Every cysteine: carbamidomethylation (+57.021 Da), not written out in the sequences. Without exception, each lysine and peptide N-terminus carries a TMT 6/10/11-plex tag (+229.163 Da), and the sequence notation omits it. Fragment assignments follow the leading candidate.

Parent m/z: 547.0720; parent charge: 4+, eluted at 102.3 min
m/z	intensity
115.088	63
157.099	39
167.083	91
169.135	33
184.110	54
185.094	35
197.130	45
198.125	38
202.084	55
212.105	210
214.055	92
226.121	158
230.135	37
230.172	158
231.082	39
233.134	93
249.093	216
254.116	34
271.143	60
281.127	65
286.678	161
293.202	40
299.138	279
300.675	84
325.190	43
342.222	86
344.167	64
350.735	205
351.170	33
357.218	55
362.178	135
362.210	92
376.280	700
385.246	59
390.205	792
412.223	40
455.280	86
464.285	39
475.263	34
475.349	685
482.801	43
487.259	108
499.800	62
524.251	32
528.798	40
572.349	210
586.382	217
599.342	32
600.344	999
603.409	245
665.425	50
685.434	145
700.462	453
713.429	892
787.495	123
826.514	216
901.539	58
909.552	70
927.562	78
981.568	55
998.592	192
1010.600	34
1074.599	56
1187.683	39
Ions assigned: y1 = 376.280, y2 = 475.349, y3 = 603.409, y4 = 700.462, y4^2+ = 350.735, y5 = 787.495, y6 = 901.539, y7 = 998.592, y7^2+ = 499.800, b1 = 390.205, b2 = 487.259, b3 = 600.344, b4 = 713.429, b5 = 826.514, b6 = 927.562, b7 = 1074.599, b8 = 1187.683, y3-17 = 586.382, y4-17^2+ = 342.222, y5-18^2+ = 385.246, y7-17 = 981.568, b6-18 = 909.552, b7-64 = 1010.600, a1 = 362.210, a3 = 572.349, a4 = 685.434, int SP-28 = 157.099, int SP-18 = 167.083, int PN-28 = 184.110, int SP = 185.094, int PQ-28 = 198.125, int NS = 202.084, int PN = 212.105, int PQ = 226.121, int TM[Oxidation]-18 = 231.082, int TM[Oxidation] = 249.093, int PNS-18 = 281.127, int PNS = 299.138, int LPN = 325.190, int ITM[Oxidation]-18 = 344.167, int ITM[Oxidation] = 362.178, int LPNS = 412.223, int IITM[Oxidation] = 475.263, int PNSPQ = 524.251, cleaved tag = 230.172
Assignment: CPLIITM[Oxidation]LPNSPQVK
Est. probability: 0.99
Mods: oxidation on M7
Molecular formula: C92[13C]8H171N21[15N]2O26S2
Theoretical neutral mass: 2184.2416 Da
Intensity explained: 89%
Backbone bonds with an ion: 14 of 14
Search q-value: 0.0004
Taxon: Desulfitobacterium hafniense
Order taken from the database: none

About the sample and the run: Biological source: Desulfitobacterium hafniense DCB-2. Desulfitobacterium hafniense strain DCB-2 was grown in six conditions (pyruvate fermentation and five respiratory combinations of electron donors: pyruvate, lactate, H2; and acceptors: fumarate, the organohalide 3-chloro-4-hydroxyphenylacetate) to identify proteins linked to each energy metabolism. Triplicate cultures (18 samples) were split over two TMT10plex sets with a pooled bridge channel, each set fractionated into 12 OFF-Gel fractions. Recorded for this sample: strain: DCB-2; material: cells; extract: OFF-Gel peptide fraction; fraction: 12. Cleaved with trypsin. For these measurements the instrument was Orbitrap Fusion Lumos and fragmentation was done by HCD.